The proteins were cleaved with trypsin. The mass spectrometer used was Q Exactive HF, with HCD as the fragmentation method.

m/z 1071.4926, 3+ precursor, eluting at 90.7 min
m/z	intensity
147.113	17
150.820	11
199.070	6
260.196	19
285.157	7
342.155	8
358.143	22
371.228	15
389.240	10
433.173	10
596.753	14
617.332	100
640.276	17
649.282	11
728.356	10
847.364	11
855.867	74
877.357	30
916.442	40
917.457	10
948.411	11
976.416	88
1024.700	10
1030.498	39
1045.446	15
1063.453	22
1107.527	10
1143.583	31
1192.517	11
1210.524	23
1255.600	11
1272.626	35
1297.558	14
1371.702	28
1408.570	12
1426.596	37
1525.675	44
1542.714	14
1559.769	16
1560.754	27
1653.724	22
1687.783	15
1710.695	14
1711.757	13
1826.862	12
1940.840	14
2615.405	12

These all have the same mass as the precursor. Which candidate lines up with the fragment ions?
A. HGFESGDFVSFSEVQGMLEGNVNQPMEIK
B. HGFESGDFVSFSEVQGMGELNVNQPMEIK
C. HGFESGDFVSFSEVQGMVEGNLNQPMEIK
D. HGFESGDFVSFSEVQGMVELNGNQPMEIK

Answer: D

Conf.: almost certain
Peak identities:
| m/z | ion |
|---|---|
| 617.33 | y5 |
| 976.42 | b9 |
| 855.87 | b16^2 |
| 1525.68 | b14 |
| 916.44 | y8 |
| 1030.50 | y9 |
| 1426.60 | b13 |
| 1272.63 | y11 |
| 1143.58 | y10 |
| 877.36 | b8 |
| 1371.70 | y12 |
| 1210.52 | b11 |
| 1063.45 | b10 |
| 1653.72 | b15 |
| 358.14 | internal-PME |
| 260.20 | y2 |
| 640.28 | b12-H2O^2 |
| 147.11 | y1 |
| 1559.77 | y14 |
| 1687.78 | y15 |
| 1045.45 | b10-H2O |
| 371.23 | y3-H2O |
| 1940.84 | b18 |
| 596.75 | b11-H2O^2 |
| 1542.71 | y14-NH3 |
| 1297.56 | b12 |
| 1408.57 | b13-H2O |
| 1255.60 | y11-NH3 |
| 649.28 | b12^2 |
| 1192.52 | b11-H2O |
| 847.36 | b16-NH3^2 |
| 728.36 | y6-NH3 |
| 389.24 | y3 |
| 342.16 | b3 |
| 285.16 | internal-VQG |